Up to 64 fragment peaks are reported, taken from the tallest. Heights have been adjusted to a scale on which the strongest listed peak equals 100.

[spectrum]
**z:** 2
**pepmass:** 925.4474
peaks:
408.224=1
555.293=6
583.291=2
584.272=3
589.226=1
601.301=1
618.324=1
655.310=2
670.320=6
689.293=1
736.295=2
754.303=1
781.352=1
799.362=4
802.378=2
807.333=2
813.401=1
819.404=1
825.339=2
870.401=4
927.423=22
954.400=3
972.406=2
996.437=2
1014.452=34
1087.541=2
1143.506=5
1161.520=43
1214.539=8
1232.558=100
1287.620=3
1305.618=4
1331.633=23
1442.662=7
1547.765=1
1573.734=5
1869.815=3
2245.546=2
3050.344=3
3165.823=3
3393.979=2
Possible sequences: {"YINQVAFSGAEDFFNK": "99%"}
Mods: none | Elemental formula: C86H120N20O26 | Precursor mass error: +6.5 ppm | Matched intensity: 85% | Bond coverage: 11 of 15 | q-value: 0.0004 | From protein: Heat shock protein 90 (Heat shock protein HtpG)(High temperature protein G) (htpG, Q18D10) | Protein's organism: Clostridioides difficile | Neutral mass: 1848.880 Da | Residues the ladder does not order: Y1-I2, N3-Q4, F14-K16
Peak identities: y3 408.224, y4 555.293, b5-NH3 601.301, b5 618.324, y5 670.320, y6-H2O 781.352, y6 799.362, b7-NH3 819.404, y7 870.401, y8 927.423, y9-H2O 996.437, y9 1014.452, y10-H2O 1143.506, y10 1161.520, y11-H2O 1214.539, y11 1232.558, y12 1331.633, b13 1442.662, y14 1573.734

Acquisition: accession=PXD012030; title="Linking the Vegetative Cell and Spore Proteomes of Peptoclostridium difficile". Species: Clostridioides difficile 630. The sample: strain: 630; method: 15N metabolic labelling; ZIC-HILIC fractionation; nanoLC FT-ICR MS/MS. Digestion: trypsin.